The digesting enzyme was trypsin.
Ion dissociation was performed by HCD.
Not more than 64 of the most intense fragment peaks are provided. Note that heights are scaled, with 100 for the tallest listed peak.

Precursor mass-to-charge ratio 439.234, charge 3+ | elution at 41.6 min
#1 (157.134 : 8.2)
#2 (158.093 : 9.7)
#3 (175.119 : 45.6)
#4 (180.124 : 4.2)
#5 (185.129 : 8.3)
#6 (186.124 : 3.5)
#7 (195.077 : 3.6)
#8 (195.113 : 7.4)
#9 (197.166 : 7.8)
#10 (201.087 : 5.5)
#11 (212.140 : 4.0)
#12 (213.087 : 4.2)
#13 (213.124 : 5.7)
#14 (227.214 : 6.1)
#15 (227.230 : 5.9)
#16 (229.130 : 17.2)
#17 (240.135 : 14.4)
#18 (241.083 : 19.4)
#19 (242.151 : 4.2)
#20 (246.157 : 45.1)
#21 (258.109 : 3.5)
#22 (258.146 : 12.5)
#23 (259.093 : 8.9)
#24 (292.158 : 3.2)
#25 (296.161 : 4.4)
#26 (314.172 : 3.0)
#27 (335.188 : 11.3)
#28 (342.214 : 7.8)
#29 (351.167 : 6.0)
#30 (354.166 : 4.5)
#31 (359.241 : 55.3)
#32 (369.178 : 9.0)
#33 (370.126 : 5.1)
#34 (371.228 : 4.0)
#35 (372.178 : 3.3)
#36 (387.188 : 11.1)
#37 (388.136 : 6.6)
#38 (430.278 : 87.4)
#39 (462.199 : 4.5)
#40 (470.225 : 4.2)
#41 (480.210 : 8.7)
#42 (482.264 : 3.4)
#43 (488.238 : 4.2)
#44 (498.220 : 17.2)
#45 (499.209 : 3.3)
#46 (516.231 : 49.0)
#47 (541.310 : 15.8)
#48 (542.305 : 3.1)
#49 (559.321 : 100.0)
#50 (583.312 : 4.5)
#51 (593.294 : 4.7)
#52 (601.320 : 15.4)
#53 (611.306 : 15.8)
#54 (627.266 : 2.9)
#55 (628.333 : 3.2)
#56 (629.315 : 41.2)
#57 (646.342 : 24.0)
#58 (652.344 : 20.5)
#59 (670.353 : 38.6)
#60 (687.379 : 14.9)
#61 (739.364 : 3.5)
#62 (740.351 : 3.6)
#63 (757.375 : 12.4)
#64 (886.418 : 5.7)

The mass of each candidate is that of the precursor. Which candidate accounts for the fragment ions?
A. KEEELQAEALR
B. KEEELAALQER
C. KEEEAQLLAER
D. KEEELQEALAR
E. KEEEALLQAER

D.

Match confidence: secure
Explained peaks: y(1) 175.12, y(2) 246.16, y(3) 359.24, y(3) 2+ 180.12, y(4) 430.28, y(5) 559.32, y(6) 687.38, b(2) 258.15, b(3) 387.19, b(4) 516.23, b(5) 629.32, b(6) 757.38, b(7) 886.42, y(1)-NH3 158.09, y(2)-NH3 229.13, y(3)-NH3 342.21, y(5)-H2O 541.31, y(6)-NH3 670.35, y(6)-H2O 2+ 335.19, b(2)-H2O 240.14, b(3)-H2O 369.18, b(4)-H2O 498.22, b(4)-NH3 499.21, b(5)-H2O 611.31, b(6)-H2O 739.36, b(6)-NH3 740.35, b(8)-H2O 2+ 470.23, a(4) 488.24, a(5) 601.32, int AL-CO 157.13, int AL 185.13, int EA 201.09, int EE-H2O 241.08, int LQ 242.15, int QE 258.11, int EE 259.09, int EAL-H2O 296.16, int EAL 314.17, int EEL-H2O 354.17, int EEE-H2O 370.13, int EEL 372.18, int EEE 388.14